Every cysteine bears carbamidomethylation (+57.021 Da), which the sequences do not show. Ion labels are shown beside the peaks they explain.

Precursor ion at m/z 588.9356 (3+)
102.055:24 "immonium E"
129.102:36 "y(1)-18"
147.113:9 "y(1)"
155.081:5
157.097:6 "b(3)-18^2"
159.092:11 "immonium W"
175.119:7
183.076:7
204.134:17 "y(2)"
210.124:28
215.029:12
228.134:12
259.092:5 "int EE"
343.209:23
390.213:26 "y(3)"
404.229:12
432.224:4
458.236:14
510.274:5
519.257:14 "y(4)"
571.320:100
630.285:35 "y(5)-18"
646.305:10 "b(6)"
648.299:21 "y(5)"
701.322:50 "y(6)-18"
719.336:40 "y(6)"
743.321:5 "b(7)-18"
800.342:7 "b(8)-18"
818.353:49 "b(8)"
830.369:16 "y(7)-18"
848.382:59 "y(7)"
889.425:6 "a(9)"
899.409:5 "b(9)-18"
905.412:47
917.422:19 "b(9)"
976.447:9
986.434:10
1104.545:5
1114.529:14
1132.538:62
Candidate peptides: {"KTTGEEN(deam)GVEAEEWGK": "95%"}
Modifications: deamidation on N7
Formula: C74H113N19O31
Share of listed intensity explained: 55%
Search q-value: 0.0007
Taxon: Homo sapiens
Observed mass: 1763.785 Da
Stretches of unproven order: K1-E6, N7-G8

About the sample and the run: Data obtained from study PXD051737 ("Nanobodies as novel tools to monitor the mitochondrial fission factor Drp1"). Taxonomy: Homo sapiens. Sample details: strain: HEK293; material: cell lysate pull-down (bound fraction); extract: nanotrap immunoprecipitation. Digestion was done with trypsin. Recorded on Q Exactive HF. Peaks come from MaxQuant's processed lists, in which most multiply charged fragments are given as 1+.